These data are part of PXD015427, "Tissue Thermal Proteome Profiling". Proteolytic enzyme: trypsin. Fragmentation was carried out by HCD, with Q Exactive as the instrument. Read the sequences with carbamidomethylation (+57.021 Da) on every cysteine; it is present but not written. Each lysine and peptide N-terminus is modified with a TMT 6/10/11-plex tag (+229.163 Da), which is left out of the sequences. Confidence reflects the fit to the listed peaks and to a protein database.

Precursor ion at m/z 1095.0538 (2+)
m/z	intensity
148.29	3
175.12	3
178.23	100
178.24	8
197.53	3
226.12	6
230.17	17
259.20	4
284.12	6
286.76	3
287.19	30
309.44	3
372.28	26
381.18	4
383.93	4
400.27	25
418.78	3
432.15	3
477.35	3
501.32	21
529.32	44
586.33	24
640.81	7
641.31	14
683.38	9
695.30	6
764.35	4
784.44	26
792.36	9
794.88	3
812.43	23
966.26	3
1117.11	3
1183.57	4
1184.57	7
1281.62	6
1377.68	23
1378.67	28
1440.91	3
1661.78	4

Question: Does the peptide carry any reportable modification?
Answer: No, nothing to report.

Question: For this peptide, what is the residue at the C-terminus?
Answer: Arginine, symbol R.

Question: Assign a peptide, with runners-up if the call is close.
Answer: GLEPGEPPPGEQGEPQVSR - 99%

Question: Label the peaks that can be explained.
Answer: y1 = 175.12; internal PQ = 226.12; intact tag = 230.17; a1 = 259.20; internal EPG = 284.12; b1 = 287.19; a2 = 372.28; internal PGEP = 381.18; b2 = 400.27; a3 = 501.32; b3 = 529.32; y5 = 586.33; y12++ = 640.81; b5 = 683.38; a6 = 784.44; b6 = 812.43; y11 = 1183.57; y13 = 1377.68; y13 isotope = 1378.67